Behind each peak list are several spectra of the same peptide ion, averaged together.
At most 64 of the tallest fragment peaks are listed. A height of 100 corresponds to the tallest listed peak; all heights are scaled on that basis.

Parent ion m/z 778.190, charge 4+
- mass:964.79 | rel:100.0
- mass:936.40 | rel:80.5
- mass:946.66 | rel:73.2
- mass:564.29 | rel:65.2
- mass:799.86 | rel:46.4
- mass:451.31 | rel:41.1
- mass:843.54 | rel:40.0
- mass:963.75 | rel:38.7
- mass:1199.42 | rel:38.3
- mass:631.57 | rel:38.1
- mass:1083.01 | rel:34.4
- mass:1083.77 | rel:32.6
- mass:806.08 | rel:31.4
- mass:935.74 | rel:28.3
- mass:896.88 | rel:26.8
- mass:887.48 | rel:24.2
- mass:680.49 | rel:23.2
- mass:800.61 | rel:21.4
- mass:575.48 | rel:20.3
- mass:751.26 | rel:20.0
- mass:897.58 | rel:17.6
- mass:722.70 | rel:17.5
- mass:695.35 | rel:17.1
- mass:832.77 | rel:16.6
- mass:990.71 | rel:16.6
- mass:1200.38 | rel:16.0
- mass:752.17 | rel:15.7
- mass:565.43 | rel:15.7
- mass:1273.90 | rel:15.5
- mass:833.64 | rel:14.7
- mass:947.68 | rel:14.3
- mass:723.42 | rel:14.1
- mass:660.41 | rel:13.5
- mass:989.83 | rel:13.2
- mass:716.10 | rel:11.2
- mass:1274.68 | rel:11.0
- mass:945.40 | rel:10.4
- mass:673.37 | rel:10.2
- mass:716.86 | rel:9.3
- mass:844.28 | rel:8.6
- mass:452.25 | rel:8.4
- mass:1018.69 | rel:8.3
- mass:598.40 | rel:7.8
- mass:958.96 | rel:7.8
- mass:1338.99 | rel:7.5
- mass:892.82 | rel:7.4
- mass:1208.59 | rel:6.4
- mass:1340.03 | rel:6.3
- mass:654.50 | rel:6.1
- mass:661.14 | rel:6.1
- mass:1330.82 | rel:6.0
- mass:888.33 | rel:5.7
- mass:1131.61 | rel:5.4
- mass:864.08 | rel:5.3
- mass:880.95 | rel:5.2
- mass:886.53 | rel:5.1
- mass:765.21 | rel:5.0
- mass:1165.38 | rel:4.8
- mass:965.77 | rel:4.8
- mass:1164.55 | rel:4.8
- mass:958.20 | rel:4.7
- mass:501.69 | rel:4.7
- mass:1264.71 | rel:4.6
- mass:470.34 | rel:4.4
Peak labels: 451.31 (y1 +K[+304.2054]), 564.29 (y2 +I), 695.35 (y3 +M), 945.40 (y5 +YS), 723.42 (y10 2+), 470.34 (b3 2+ +[+304.2054]-DK[+304.2054]S), 575.48 (b5 2+ +PL), 680.49 (b7 2+ +PI), 716.10 (b8 2+ +A), 751.26 (b9 2+ +A), 832.77 (b10 2+ +Y), 896.88 (b11 2+ +Q), 946.66 (b12 2+ +V), 989.83 (b13 2+ +S), 1018.69 (b14 2+ +G), 1083.01 (b15 2+ +E), 1164.55 (b16 2+ +Y), 1273.90 (b18 2+ +SM), 1264.71 (b18-H2O 2+), 452.25 (y1 isotope), 565.43 (y2 isotope)
What it could be:
  [+304.2054]-DK[+304.2054]SPLPIAAYQVSGEYSMIK[+304.2054] [99%]
Modifications: an iTRAQ 8-plex tag on the N-terminus, an iTRAQ 8-plex tag on K2 and an iTRAQ 8-plex tag on K20; Chemical formula: C120[13C]21H229N32[15N]3O40S; Matched intensity: 36%; Cleavages seen: 15 of 19; Source protein: Delta-aminolevulinic acid dehydratase 1, chloroplastic (HEMB1, Q9SFH9); Position in protein: 365-384; Organism: Arabidopsis thaliana; Stretches of unproven order: D1-S3, P4-L5, P6-I7

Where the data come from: Sample source (organism): Arabidopsis thaliana. Ions fragmented via CID. Fragment tolerance: 0.5 m/z.